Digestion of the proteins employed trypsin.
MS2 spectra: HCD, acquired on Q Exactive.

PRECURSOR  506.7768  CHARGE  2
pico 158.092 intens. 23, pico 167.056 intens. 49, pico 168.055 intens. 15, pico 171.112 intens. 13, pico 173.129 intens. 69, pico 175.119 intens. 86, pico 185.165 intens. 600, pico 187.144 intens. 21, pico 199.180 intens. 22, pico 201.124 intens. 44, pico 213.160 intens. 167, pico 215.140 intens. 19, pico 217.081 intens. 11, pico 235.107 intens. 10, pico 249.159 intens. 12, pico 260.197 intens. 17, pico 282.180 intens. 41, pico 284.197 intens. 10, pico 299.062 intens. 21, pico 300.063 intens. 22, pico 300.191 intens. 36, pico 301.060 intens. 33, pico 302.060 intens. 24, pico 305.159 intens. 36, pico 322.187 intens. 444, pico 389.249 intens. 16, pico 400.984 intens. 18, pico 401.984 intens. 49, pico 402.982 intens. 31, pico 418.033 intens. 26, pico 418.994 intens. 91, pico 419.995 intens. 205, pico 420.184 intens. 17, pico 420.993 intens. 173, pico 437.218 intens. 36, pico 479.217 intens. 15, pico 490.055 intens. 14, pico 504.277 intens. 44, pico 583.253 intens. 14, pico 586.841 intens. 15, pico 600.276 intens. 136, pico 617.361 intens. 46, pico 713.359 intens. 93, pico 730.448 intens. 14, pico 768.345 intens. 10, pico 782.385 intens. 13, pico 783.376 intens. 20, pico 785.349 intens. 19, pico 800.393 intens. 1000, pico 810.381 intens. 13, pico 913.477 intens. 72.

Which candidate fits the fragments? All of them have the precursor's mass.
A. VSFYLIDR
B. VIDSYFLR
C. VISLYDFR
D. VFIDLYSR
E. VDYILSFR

Option C, VISLYDFR. How many b and y ions match? 2 for A, 4 for B, 9 for C, 2 for D and 3 for E.

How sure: high, 99%
Peak assignments: 175.119 y1; 322.187 y2; 437.218 y3; 600.276 y4; 713.359 y5; 800.393 y6; 913.477 y7; 213.160 b2; 300.191 b3; 158.092 y1-17; 305.159 y2-17; 420.184 y3-17; 583.253 y4-17; 782.385 y6-18; 282.180 b3-18; 185.165 a2; 173.129 int. IS-28; 201.124 int. IS; 479.217 int. SLYD